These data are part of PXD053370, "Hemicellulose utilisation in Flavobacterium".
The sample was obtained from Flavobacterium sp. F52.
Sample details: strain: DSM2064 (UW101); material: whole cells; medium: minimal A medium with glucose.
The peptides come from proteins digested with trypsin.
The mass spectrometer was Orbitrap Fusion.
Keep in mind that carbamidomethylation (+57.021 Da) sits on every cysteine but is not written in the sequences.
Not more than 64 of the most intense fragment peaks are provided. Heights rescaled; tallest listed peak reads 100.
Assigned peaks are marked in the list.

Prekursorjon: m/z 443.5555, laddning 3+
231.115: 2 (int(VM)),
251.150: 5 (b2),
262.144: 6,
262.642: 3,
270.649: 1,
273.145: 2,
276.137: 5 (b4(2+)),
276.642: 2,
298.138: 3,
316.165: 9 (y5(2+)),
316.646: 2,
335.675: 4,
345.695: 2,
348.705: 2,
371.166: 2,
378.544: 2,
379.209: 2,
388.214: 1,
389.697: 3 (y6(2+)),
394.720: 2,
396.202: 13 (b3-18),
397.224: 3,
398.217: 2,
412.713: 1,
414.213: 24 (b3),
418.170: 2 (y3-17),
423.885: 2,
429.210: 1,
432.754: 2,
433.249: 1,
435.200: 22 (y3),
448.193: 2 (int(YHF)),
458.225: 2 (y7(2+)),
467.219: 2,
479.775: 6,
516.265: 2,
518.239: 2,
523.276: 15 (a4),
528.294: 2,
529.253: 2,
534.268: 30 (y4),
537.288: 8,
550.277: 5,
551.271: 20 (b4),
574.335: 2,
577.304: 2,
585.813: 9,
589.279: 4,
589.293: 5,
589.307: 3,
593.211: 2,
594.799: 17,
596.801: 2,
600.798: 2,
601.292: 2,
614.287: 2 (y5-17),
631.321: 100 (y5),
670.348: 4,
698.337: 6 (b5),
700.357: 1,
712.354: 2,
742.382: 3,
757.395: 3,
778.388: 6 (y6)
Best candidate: HLYHFPVMER [near certain, 99%]
Modifications: none
Molecular formula: C62H89N17O14S
Matched intensity: 66%
Bonds covered: 6 of 9
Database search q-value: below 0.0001
Order not shown by the fragments: H1-L2, M8-R10